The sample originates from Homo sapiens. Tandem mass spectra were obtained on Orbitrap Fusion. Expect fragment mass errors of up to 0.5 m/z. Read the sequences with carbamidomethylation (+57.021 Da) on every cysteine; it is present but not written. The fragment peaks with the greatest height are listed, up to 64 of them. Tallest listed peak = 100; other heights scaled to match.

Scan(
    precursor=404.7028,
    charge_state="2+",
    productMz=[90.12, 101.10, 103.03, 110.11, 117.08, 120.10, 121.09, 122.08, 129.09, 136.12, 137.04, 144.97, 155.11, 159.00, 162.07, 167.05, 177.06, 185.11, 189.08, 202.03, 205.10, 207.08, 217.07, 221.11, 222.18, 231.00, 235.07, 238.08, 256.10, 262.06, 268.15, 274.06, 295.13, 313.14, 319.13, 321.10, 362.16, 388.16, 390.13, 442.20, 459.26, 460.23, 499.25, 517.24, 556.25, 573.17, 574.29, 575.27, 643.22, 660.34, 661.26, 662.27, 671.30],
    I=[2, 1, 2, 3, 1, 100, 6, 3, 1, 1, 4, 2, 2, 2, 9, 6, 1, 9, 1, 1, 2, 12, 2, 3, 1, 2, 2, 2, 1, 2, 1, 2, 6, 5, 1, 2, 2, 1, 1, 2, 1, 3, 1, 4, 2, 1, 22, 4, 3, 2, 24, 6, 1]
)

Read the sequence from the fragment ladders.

The precursor at m/z 404.7028, charge 2+, has a neutral mass of 807.391 Da.

y series, C-terminal residue first, counted from water plus a proton (19.018):
y(n) 185.11: +166.09 = a stretch that the mass alone does not identify
y(n) 313.14: +128.03 = a gap, perhaps K/Q, or A + G
y(n) 460.23: +147.09 = F
y(n) 517.24: +57.01 = G
y(n) 574.29: +57.05 = G
y(n) 661.26: +86.97 = S
MH+ minus the last y ion: 147.14 = F

Sequence with mass gaps: FSGGF<128.03><166.09>.

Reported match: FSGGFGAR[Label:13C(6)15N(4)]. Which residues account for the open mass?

The gap of 128.03 is GA, calculated 128.059.
The gap of 166.09 is R[Label:13C(6)15N(4)], calculated 166.109.
The peptide's calculated mass is 807.390 Da.

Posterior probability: 0.99
Ions assigned: y1-H2O+ (167.05), y1+ (185.11), a2+ (207.08), b2-H2O+ (217.07), y2-H2O+ (238.08), y3-H2O+ (295.13), y3+ (313.14), y4-H2O+ (442.20), y4+ (460.23), y5+ (517.24), y6-H2O+ (556.25), y6+ (574.29), y6+ isotope (575.27), y7-H2O+ (643.22), y7+ (661.26), y7+ isotope (662.27)